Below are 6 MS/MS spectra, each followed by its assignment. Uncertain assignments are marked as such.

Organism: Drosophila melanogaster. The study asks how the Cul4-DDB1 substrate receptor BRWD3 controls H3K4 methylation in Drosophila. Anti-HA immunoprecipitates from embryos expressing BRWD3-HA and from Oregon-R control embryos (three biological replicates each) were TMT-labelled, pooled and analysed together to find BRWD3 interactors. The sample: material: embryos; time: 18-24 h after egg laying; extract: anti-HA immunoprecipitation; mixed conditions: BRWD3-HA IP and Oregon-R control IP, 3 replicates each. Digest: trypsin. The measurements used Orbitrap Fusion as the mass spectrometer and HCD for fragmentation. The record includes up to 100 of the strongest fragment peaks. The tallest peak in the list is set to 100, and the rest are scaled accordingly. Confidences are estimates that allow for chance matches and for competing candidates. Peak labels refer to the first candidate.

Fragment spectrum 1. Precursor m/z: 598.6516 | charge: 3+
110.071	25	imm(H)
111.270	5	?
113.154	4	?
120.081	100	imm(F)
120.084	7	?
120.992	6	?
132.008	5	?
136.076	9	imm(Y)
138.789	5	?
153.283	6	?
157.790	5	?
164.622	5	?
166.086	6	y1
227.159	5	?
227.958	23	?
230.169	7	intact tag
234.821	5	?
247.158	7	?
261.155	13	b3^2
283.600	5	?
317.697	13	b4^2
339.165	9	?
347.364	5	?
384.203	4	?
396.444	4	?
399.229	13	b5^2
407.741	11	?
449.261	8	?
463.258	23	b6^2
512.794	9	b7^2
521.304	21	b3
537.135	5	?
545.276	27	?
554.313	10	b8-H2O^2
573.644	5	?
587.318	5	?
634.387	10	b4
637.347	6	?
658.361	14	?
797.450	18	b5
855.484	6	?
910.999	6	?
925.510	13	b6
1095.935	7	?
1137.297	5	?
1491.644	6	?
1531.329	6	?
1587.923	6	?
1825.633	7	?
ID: (tmt)-GPHIYQVTPSATFF (fair, 80%)
Precursor neutral mass: 1792.933 Da

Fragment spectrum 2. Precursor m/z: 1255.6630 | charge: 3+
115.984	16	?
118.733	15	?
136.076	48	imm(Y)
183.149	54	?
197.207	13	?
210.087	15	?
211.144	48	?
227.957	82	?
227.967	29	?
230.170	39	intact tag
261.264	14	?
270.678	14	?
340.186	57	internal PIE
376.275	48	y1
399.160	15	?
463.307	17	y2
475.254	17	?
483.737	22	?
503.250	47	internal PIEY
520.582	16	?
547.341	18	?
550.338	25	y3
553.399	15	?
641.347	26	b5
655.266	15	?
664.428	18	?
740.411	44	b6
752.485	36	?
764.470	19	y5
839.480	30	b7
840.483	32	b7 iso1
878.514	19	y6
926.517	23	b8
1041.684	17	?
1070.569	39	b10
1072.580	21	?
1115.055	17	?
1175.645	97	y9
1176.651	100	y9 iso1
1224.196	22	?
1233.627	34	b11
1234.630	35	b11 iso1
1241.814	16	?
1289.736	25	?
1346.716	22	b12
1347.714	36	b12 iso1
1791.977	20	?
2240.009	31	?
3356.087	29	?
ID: (tmt)-GPGEAVVSSGYIGAGSGSPIPIEYLPAENTLSSK(tmt) isolated at M+2 (good, 90%)
PTMs: a TMT 6/10/11-plex tag on the N-terminus and a TMT 6/10/11-plex tag on K34
Formula: C162[13C]8H270N38[15N]2O55
Calculated mass: 3761.9769 Da
Source protein: No-mechanoreceptor potential A long isoform (nompA, Q9BMD5)
Residues: 1114-1147
Precursor neutral mass: 3763.967 Da (M+2 peak)

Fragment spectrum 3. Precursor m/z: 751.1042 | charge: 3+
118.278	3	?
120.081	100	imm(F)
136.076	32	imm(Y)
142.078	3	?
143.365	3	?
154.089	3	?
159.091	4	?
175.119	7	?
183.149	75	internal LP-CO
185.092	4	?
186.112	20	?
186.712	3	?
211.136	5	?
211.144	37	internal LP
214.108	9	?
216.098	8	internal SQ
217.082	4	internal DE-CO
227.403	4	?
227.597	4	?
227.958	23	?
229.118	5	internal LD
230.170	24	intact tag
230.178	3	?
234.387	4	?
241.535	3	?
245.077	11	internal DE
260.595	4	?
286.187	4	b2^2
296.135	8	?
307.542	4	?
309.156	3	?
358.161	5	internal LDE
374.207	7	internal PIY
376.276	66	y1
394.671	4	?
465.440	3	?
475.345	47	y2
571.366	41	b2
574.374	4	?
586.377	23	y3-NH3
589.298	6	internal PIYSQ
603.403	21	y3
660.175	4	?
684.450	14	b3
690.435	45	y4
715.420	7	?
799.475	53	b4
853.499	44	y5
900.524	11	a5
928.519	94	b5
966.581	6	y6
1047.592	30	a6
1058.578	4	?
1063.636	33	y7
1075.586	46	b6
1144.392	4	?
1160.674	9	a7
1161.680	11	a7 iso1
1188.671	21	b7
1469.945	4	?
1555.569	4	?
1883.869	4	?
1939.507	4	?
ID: (tmt)-IK(succ)LDEFLPIYSQVK(tmt) (good, 90%)
PTMs: a TMT 6/10/11-plex tag on the N-terminus, succinylation on K2 and a TMT 6/10/11-plex tag on K14
Formula: C101[13C]8H173N19[15N]2O29
Calculated mass: 2250.2917 Da
Precursor neutral mass: 2250.291 Da

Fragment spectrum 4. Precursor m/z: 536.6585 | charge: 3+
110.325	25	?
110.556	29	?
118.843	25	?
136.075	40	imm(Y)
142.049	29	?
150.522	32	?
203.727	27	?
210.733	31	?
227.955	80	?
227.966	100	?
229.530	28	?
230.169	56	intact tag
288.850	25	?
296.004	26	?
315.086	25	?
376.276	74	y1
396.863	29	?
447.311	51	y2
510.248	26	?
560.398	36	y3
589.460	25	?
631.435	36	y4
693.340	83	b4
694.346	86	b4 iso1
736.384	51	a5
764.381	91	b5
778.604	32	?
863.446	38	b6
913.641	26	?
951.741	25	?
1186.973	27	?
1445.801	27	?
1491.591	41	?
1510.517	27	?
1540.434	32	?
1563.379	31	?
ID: (tmt)-GYENAVLALAK(tmt) isolated at M+1 (firm, 99%)
PTMs: a TMT 6/10/11-plex tag on the N-terminus and a TMT 6/10/11-plex tag on K11
Formula: C68[13C]8H125N15[15N]2O20
Calculated mass: 1605.9496 Da
Source protein: RE17678p (TwdlP, Q9VBE1)
Residues: 99-109
Precursor neutral mass: 1606.954 Da (M+1 peak)

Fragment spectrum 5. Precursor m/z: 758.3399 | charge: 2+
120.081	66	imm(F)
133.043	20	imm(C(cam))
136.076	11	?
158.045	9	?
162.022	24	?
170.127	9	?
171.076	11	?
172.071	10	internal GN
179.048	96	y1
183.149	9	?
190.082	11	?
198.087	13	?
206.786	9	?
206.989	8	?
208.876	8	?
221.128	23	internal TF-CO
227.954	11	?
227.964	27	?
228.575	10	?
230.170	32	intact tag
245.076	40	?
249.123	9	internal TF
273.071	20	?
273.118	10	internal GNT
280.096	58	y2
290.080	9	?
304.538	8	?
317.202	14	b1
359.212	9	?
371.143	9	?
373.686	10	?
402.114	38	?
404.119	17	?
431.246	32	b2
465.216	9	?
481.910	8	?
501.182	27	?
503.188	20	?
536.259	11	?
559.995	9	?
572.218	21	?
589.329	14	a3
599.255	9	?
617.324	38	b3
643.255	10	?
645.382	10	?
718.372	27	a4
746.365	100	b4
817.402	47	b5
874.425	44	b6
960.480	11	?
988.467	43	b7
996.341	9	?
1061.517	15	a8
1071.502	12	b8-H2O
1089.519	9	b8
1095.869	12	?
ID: (tmt)-SNWEAGNTFTC(cam) (firm, 99%)
PTMs: a TMT 6/10/11-plex tag on the N-terminus and carbamidomethylation on C11
Formula: C62[13C]4H95N16[15N]O22S
Calculated mass: 1514.6663 Da
Precursor neutral mass: 1514.665 Da

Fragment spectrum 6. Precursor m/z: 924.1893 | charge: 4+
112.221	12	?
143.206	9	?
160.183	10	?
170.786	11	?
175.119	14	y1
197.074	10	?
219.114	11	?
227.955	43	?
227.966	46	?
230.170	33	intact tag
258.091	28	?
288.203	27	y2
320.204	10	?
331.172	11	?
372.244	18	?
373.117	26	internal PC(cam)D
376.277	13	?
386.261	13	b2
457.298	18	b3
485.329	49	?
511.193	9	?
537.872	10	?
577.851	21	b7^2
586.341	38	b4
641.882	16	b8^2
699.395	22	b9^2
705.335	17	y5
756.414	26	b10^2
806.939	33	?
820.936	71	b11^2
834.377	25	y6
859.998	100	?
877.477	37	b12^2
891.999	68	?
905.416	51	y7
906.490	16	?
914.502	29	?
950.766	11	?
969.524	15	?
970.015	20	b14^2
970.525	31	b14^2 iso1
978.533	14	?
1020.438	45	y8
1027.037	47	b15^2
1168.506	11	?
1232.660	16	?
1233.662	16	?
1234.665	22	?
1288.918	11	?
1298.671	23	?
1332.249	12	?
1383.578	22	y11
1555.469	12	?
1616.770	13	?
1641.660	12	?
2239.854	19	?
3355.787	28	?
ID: (tmt)-GVAEPNK(tmt)QDNEIGQNPC(cam)DTFDAEC(cam)QELR isolated at M+1 (firm, 99%)
PTMs: a TMT 6/10/11-plex tag on the N-terminus, a TMT 6/10/11-plex tag on K7, carbamidomethylation on C17 and carbamidomethylation on C24
Formula: C147[13C]8H244N42[15N]2O56S2
Calculated mass: 3691.7248 Da
Source protein: Isoform F of Papilin (Ppn, Q868Z9-2)
Residues: 2249-2276
Precursor neutral mass: 3692.728 Da (M+1 peak)